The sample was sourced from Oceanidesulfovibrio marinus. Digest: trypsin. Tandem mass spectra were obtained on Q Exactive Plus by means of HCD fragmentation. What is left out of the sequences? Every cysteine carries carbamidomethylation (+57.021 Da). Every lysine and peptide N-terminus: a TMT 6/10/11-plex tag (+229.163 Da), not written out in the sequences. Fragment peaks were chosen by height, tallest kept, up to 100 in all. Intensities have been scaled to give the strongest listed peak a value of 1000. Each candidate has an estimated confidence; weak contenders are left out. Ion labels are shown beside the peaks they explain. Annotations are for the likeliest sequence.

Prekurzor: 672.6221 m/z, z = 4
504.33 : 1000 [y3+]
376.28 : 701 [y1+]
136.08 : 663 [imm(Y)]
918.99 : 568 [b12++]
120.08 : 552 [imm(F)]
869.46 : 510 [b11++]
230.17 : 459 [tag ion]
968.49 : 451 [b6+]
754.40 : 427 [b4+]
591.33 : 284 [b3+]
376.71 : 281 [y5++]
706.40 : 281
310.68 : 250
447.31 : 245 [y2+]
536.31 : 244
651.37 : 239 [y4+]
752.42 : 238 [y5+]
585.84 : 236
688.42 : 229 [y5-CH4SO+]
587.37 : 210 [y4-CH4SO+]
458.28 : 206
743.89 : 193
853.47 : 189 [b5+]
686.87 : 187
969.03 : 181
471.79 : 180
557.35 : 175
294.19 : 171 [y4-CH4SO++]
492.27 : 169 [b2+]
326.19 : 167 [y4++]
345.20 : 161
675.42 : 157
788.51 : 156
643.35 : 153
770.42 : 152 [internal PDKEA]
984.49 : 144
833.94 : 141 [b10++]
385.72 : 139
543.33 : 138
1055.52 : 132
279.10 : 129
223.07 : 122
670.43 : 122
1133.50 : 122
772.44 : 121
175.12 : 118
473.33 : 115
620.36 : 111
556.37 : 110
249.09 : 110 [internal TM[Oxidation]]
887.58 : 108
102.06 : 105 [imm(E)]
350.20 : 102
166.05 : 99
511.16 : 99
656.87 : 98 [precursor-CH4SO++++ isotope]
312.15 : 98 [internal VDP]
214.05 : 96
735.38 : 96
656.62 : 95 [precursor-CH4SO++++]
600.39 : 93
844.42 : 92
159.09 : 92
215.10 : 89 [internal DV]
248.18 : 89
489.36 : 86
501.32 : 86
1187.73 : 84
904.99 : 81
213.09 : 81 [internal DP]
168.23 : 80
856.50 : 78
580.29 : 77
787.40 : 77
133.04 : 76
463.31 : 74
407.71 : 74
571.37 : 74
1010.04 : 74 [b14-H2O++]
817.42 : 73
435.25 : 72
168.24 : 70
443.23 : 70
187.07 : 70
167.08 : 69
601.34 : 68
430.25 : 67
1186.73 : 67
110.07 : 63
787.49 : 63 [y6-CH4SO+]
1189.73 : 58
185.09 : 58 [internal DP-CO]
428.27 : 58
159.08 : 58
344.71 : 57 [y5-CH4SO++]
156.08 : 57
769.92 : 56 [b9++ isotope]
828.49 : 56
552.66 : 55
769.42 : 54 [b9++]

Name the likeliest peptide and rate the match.
FDVYVDPDKEAVVTM[Oxidation]GAK [almost certain]
Looks chimeric with: DIVLGELK, 2+, precursor 672.93. Ions: b2+ 458.28, y2+ 489.36, b3+ 557.35, b4+ 670.43, y4+ 675.42, y5+ 788.51, b6+ 856.50, y6+ 887.58